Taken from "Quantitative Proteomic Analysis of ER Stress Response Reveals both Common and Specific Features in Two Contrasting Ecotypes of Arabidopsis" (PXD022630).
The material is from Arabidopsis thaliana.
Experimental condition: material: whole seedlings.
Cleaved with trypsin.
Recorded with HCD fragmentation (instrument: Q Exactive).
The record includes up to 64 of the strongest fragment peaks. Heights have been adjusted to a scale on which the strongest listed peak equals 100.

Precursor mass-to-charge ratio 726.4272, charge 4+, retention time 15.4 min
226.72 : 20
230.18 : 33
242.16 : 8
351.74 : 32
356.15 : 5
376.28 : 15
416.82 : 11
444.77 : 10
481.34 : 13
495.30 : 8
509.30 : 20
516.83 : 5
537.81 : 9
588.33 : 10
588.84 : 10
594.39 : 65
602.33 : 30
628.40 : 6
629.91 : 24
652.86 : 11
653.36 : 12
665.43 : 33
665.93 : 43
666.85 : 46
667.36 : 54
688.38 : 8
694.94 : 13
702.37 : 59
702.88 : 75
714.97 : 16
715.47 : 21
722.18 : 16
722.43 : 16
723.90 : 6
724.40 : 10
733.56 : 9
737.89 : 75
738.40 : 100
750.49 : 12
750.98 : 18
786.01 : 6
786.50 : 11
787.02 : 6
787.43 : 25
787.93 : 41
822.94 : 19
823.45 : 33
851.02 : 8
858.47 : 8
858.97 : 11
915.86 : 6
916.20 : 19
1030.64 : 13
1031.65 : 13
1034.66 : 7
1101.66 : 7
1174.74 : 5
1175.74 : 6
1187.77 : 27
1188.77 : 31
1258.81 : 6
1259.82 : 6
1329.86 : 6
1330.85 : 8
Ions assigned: 376.28: y1; 733.56: y2; 416.82: y3++; 481.34: y4++; 1187.77: y6; 594.39: y6++; 1258.81: y7; 629.91: y7++; 1329.86: y8; 665.43: y8++; 714.97: y9++; 750.49: y10++; 786.01: y11++; 351.74: b2++; 444.77: b4++; 509.30: b5++; 537.81: b6++; 602.33: b7++; 666.85: b8++; 702.37: b9++; 737.89: b10++; 787.43: b11++; 822.94: b12++; 858.47: b13++; 722.18: precursor-NH3++++; 242.16: int(AAV); 356.15: int(PEE); 230.18: whole tag; 665.93: y8++ 13C; 667.36: b8++ 13C; 702.88: b9++ 13C; 715.47: y9++ 13C; 722.43: precursor-NH3++++ 13C; 738.40: b10++ 13C; 750.98: y10++ 13C; 786.50: y11++ 13C; 787.93: b11++ 13C; 823.45: b12++ 13C; 858.97: b13++ 13C; 1188.77: y6 13C; 1259.82: y7 13C; 1330.85: y8 13C
Candidate: [TMT6plex]-K[TMT6plex]DGEEGEEAAVAAPEEVK[TMT6plex]K[TMT6plex] [near certain]
Chemical formula: C115[13C]16H216N26[15N]4O42 | Calculated monoisotopic mass: 2901.6107 Da | Share of listed intensity explained: 84% | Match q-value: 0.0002 | Source protein: Small ribosomal subunit protein eS8z (RPS8A, Q93VG5) | Position in protein: 134-152 | Protein's organism: Arabidopsis thaliana | Precursor neutral mass: 2901.680 Da